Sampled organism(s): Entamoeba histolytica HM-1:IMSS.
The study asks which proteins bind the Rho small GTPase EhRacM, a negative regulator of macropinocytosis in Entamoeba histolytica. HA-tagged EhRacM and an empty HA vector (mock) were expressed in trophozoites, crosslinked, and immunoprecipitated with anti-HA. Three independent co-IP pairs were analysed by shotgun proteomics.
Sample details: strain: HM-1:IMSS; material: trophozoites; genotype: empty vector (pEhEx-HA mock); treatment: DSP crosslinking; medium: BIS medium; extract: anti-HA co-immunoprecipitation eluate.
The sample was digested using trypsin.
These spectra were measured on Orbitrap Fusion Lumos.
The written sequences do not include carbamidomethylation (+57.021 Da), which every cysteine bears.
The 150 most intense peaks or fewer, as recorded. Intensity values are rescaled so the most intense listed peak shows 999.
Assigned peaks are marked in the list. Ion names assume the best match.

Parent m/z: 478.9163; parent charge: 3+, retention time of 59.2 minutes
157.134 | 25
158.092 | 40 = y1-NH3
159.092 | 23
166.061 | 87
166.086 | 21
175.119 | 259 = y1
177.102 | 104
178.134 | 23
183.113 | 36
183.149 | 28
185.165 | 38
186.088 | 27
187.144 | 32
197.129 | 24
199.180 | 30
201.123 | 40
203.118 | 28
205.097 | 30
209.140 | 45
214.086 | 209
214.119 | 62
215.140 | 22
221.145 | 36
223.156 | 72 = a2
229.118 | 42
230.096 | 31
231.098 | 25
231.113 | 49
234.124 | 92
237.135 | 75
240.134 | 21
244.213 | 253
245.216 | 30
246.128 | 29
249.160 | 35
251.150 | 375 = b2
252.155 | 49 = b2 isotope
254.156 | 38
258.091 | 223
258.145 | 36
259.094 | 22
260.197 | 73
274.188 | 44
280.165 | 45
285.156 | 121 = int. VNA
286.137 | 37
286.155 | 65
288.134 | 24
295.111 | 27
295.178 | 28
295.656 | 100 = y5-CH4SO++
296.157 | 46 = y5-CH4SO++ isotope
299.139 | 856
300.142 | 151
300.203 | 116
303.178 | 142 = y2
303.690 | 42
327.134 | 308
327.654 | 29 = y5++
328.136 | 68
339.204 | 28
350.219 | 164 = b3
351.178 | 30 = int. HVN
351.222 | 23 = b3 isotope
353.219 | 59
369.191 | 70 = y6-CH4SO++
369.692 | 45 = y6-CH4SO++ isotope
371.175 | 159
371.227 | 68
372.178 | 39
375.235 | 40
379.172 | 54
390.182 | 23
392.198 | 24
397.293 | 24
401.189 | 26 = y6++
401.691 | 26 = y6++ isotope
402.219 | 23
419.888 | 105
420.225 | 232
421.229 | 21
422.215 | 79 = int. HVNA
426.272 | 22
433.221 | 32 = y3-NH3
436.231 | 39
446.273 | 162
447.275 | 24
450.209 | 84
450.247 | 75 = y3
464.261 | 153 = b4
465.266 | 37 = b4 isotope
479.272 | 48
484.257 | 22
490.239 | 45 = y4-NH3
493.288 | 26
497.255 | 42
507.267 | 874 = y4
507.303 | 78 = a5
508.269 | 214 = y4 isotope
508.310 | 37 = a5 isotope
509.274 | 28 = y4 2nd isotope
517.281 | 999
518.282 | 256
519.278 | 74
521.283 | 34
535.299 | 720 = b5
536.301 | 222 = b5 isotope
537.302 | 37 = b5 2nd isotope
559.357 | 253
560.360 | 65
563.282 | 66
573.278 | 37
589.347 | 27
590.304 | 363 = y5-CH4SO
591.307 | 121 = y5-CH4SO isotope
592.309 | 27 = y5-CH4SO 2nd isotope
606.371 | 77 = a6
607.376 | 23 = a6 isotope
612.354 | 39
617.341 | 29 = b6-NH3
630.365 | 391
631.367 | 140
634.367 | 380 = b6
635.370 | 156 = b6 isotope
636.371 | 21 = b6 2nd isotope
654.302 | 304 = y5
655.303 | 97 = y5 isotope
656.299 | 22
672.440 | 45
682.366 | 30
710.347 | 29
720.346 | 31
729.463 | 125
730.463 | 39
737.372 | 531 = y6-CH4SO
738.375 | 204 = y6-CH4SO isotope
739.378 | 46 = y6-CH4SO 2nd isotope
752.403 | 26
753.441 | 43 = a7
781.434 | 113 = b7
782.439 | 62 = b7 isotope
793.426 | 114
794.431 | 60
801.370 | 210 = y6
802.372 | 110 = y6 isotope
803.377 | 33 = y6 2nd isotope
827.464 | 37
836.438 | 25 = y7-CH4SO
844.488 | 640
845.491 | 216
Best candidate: LHVNAVFM[+15.9949]GFQR
Conf.: high, 99%
Molecular formula: C65H99N19O16S
Backbone bonds with an ion: 10 of 11
Precursor neutral mass: 1433.727 Da